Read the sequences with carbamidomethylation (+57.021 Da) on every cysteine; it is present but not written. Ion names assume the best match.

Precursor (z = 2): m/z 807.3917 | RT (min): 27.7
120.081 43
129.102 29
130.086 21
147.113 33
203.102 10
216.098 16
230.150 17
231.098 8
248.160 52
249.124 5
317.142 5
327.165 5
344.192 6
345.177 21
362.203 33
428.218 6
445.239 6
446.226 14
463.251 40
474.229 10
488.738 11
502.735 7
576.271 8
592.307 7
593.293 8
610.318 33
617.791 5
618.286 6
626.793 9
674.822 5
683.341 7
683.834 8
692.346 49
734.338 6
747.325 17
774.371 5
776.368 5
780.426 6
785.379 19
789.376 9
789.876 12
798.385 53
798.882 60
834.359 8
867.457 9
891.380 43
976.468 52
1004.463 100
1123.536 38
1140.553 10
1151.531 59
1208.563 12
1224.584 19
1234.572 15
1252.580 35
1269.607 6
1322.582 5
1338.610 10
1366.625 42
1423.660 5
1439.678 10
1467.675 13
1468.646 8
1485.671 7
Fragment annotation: 147.113 y1, 248.160 y2, 362.203 y3, 463.251 y4, 610.318 y5, 780.426 y7, 867.457 y8, 1140.553 y11, 692.346 y13^2, 231.098 b2, 474.229 b4, 618.286 b6, 747.325 b7, 834.359 b8, 891.380 b9, 1004.463 b10, 502.735 b10^2, 1151.531 b11, 576.271 b11^2, 1252.580 b12, 626.793 b12^2, 1366.625 b13, 1467.675 b14, 734.338 b14^2, 129.102 y1-18, 130.086 y1-17, 230.150 y2-18, 344.192 y3-18, 345.177 y3-17, 445.239 y4-18, 446.226 y4-17, 592.307 y5-18, 593.293 y5-17, 1123.536 y11-17, 683.341 y13-18^2, 683.834 y13-17^2, 1234.572 b12-18, 617.791 b12-18^2, 203.102 a2, 976.468 a10, 1224.584 a12, 1439.678 a14, 798.385 precursor-18^2, 798.882 precursor-17^2, 216.098 internal-TN, 249.124 internal-FT, 120.081 imm(F)
Putative IDs:
1) TESRGSESGIFTNTK (prob. 0.99)
Theoretical neutral mass: 1612.7693 Da
Error: -0.3 ppm
Explained intensity: 89%
Bond coverage: 11 of 14
Protein: Fibrinogen alpha chain (FGA, P02671)
Measured neutral mass: 1612.769 Da
Order not shown by the fragments: T1-E2, S3-R4, G5-S6

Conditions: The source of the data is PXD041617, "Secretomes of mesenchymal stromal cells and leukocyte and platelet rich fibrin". Source organism: Homo sapiens. Experimental condition: material: L-PRF conditioned medium; extract: conditioned medium, 3 kDa ultrafiltration. Digestion of the proteins employed trypsin. Note that the data were acquired on LTQ Orbitrap Elite with HCD fragmentation.